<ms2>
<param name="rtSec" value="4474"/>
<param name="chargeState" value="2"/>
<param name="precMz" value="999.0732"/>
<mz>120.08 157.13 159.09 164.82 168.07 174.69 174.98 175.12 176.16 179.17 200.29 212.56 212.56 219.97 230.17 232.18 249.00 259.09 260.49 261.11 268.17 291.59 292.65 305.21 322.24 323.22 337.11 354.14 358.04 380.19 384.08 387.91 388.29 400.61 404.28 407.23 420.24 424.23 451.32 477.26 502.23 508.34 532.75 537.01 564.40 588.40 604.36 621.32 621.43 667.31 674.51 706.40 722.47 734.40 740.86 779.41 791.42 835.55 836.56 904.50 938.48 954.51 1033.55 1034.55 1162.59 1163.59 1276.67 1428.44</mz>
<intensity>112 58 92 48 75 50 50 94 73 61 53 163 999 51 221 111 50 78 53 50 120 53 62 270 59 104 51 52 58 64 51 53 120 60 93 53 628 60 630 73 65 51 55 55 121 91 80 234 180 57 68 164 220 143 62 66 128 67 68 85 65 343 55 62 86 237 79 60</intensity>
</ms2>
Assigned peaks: y1 +K[+304.2071] (451.32), y2 +L (564.40), y3 +G (621.43), y4 +T (722.47), y5 +I (835.55), b1 +[+304.2071]-D (420.24), b2 +G (477.26), b4 +SG (621.32), b5 +L (734.40), b6 +G (791.42), b7 +L (904.50), b8 +E (1033.55), b9 +E (1162.59), a5 (706.40), whole tag (305.21), y5 13C (836.56), b8 13C (1034.55)
Likeliest peptide: [+304.2071]-DGSGLGLEEITGLK[+304.2071]
Estimated probability: 99%
Alternative assignments: none close
Modified residues: a TMTpro tag on the N-terminus and a TMTpro tag on K14; Monoisotopic mass: 1996.1338 Da; Error: -1.0 ppm; Share of listed intensity explained: 39%; Bond coverage: 12 of 13; Observed mass: 1996.132 Da

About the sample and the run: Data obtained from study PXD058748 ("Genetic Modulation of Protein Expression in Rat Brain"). Sample from Rattus norvegicus. The protease used was trypsin. Instrument: Orbitrap Fusion (fragmentation by HCD).